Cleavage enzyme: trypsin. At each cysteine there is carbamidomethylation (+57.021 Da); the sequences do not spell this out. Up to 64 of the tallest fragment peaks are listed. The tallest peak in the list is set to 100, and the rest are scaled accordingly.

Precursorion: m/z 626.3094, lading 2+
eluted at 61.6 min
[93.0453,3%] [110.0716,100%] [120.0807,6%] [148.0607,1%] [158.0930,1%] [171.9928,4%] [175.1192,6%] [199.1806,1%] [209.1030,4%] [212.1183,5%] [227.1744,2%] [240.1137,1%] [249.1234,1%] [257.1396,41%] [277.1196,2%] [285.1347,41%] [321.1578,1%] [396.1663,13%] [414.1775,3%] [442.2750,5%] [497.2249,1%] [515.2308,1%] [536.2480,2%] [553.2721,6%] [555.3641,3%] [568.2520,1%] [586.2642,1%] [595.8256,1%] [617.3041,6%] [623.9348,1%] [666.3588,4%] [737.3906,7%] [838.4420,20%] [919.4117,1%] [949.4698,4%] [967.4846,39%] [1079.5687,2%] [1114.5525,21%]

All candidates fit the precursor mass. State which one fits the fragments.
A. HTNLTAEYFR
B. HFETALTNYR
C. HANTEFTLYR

B, HFETALTNYR. Matched b and y ions per candidate: 2 for A, 10 for B and 4 for C.

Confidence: confident, 99%
Assigned peaks:
175.12,y1
553.27,y4
666.36,y5
737.39,y6
838.44,y7
967.48,y8
1114.55,y9
285.13,b2
414.18,b3
586.26,b5
158.09,y1-NH3
321.16,y2-NH3
536.25,y4-NH3
949.47,y8-H2O
396.17,b3-H2O
568.25,b5-H2O
257.14,a2
617.30,parent-H2O 2+
249.12,internal FE-CO
277.12,internal FE
110.07,immonium H
120.08,immonium F